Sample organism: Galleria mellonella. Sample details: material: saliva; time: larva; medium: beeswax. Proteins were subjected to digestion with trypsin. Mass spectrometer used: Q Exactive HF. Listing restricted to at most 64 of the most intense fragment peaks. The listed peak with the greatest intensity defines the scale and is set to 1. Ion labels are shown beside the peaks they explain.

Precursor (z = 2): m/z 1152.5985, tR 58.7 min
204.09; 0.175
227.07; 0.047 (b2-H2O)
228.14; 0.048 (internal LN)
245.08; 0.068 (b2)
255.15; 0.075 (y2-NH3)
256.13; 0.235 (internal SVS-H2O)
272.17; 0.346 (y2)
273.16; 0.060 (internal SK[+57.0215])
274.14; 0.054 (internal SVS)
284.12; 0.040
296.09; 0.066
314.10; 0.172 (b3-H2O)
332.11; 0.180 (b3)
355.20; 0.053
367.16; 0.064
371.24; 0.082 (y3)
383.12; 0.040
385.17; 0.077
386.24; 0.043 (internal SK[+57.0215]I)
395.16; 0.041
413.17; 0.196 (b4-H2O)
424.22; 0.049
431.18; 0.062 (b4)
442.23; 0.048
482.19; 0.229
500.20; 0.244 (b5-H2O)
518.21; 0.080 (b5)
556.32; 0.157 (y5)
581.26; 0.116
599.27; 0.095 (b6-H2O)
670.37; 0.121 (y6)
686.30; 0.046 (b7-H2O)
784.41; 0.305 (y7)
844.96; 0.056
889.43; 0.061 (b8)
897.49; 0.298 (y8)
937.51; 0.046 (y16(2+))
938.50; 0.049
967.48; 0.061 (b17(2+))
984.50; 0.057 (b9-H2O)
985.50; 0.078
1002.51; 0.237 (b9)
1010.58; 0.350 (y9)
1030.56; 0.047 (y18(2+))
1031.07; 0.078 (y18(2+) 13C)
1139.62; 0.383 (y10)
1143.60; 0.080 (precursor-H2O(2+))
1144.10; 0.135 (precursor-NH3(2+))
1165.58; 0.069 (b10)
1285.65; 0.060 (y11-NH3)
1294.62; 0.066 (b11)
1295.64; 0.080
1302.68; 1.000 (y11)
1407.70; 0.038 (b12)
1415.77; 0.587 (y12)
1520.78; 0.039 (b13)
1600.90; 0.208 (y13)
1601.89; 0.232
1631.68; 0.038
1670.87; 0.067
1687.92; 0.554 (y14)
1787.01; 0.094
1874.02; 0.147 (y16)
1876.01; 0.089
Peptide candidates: {"EDSVSVSK[+57.0215]IYELLNNGQVPR": "fairly high, 90%"}
PTMs: carbamidomethylation on K8 | Formula: C99H162N28O35 | Theoretical neutral mass: 2303.1757 Da | Precursor error: +2.9 ppm | Intensity explained: 80% | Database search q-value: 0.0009 | Source protein: Arylphorin-like (LOC113516215, A0ABM3N0F0) | Position in protein: 579-598 | Organism: Galleria mellonella | Precursor neutral mass: 2303.182 Da | Residues the ladder does not order: E1-D2, G16-Q17, P19-R20